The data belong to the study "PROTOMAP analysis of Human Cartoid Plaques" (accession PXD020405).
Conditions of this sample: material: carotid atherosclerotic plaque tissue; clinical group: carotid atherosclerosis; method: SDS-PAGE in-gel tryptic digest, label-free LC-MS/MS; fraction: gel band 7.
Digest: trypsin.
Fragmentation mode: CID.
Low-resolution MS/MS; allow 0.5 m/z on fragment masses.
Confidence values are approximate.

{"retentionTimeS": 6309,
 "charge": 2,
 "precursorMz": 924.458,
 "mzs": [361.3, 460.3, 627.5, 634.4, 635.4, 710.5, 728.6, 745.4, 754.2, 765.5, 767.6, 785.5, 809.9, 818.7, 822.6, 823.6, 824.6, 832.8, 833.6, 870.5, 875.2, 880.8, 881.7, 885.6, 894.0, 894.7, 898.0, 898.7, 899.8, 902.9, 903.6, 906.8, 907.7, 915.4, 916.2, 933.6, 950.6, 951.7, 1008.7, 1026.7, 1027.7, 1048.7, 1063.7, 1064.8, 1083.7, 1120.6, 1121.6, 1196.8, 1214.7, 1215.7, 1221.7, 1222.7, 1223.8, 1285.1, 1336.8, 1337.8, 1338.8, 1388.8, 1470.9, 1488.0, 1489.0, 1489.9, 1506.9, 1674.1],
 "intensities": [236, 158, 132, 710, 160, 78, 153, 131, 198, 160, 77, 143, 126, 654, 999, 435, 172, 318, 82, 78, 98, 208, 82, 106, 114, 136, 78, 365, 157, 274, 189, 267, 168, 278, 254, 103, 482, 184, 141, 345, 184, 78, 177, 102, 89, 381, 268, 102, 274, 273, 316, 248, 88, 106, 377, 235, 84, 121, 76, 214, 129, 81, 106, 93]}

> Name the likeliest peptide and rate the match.
- VIEGLDTGLQGMC[+71.0371]VGER (high)

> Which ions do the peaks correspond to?
- y7, 822.6
- y5, 634.4
- y15++, 818.7
- y8, 950.6
- y7 13C, 823.6
- y10, 1120.6
- y12, 1336.8
- b9, 898.7
- b10, 1026.7
- y11, 1221.7
- precursor-H2O++, 915.4
- b12, 1214.7
- y10 13C, 1121.6
- y11 13C, 1222.7
- y3, 361.3
- y12 13C, 1337.8
- b14, 1488.0
- y14++, 754.2
- y8 13C, 951.7
- b10 13C, 1027.7
- y9, 1063.7
- y5 13C, 635.4
- y6, 765.5
- y4, 460.3
- b9 13C, 899.8
- b7, 728.6
- b8, 785.5
- b10-H2O, 1008.7
- b6, 627.5
- b14 13C, 1489.0
- b13, 1388.8
- y14, 1506.9
- y9 13C, 1064.8
- b12-H2O, 1196.8
- y16++, 875.2
- b16, 1674.1
- b11, 1083.7
- b7-H2O, 710.5
- a9, 870.5
- b8-H2O, 767.6
- b14-NH3, 1470.9

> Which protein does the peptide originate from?
Peptidyl-prolyl cis-trans isomerase FKBP10 (FKBP10, Q96AY3), residues 435 to 451.

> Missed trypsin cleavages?
It has none.

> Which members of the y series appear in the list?
y3, y4, y5, y6, y7, y8, y9, y10, y11, y12, y14, y15 and y16.